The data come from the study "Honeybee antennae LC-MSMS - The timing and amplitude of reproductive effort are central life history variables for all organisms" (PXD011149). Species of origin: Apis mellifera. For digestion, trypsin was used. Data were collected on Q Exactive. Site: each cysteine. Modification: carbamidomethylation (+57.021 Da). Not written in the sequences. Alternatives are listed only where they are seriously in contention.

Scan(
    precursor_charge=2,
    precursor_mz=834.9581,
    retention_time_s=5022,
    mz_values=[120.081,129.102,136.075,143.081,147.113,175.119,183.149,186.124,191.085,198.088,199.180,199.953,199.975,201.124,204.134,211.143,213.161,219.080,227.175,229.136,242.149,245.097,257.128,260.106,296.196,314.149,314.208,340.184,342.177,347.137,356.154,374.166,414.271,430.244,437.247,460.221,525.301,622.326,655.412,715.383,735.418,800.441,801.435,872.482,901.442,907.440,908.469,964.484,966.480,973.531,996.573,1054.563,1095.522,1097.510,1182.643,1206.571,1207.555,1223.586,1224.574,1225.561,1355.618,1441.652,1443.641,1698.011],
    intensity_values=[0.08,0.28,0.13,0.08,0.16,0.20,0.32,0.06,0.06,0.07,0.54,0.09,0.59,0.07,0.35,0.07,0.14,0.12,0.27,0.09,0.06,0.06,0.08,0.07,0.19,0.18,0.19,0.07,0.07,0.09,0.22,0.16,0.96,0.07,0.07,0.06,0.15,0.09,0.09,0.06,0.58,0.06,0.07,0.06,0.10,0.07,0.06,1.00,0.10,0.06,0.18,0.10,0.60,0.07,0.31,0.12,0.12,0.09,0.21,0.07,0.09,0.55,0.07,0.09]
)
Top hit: SANTLWNNLLQPIGK
Chance of being right: 99%
Modifications: none; Calculated mass: 1667.8995 Da; Error: +1.3 ppm; Matched intensity: 23%; Backbone bonds with an ion: 6 of 14; Protein match: Phospholipase B1, membrane-associated (551805, A0A7M7RAV8); Location: 362-376; Organism: Apis mellifera; Residues the ladder does not order: S1-T4, L5-W6, N7-L9, L10-Q11, P12-I13
Peak labels: 129.102 = y1-H2O; 147.113 = y1; 186.124 = y2-H2O; 204.134 = y2; 342.177 = internal NNL; 356.154 = b4-H2O; 374.166 = b4; 414.271 = y4; 525.301 = y5-NH3; 655.412 = y6; 996.573 = y9
Likely co-fragmented peptide: IISMQMGGDLGQVYR (2+, m/z 834.42): 175.119 = y1; 227.175 = b2; 314.208 = b3; 437.247 = y3; 622.326 = y5; 735.418 = y6; 964.484 = y9; 1095.522 = y10; 1223.586 = y11; 1441.652 = y13